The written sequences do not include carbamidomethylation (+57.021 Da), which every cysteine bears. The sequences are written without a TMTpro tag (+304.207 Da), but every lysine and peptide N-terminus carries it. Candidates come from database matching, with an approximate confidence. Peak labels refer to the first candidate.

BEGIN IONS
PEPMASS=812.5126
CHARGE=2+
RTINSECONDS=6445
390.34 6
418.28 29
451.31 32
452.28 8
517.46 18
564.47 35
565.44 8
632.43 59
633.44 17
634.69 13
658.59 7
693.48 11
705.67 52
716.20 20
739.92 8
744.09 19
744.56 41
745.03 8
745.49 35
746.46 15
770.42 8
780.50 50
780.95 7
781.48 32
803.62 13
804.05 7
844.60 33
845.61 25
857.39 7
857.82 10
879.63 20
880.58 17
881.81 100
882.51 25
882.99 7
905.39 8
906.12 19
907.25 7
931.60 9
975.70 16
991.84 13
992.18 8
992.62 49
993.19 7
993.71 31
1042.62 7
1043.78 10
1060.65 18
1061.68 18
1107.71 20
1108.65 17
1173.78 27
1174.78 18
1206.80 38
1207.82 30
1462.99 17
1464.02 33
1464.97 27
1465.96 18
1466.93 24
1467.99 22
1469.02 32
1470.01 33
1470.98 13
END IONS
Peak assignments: 451.31 (y1 +K), 564.47 (y2 +L), 693.48 (y3 +E), 780.50 (y4 +S), 879.63 (y5 +V), 992.62 (y6 +L), 1107.71 (y7 +D), 1206.80 (y8 +V), 418.28 (b1 +I), 517.46 (b2 +V), 632.43 (b3 +D), 844.60 (b5 +LV), 931.60 (b6 +S), 1060.65 (b7 +E), 1173.78 (b8 +L), 975.70 (y6-17), 1042.62 (b7-18), 390.34 (a1), 803.62 (p-18^2), 452.28 (y1 isotope), 565.44 (y2 isotope), 633.44 (b3 isotope), 1108.65 (y7 isotope), 1174.78 (b8 isotope), 1207.82 (y8 isotope)
Top candidate: IVDLVSELK (confident)
Calculated mass: 1623.0104 Da | Mass error: +0.1 ppm | Cleavages seen: 8 of 8

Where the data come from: The origin of the sample is Macaca mulatta. Experimental condition: run type: fraction series; material: seminal fluid; mixed conditions: pre-THC, moderate THC, heavy THC and post-discontinuation samples plus pooled reference. The peptides result from digestion with trypsin. Note that the instrument was Orbitrap Fusion. Fragment tolerance: 0.5 m/z.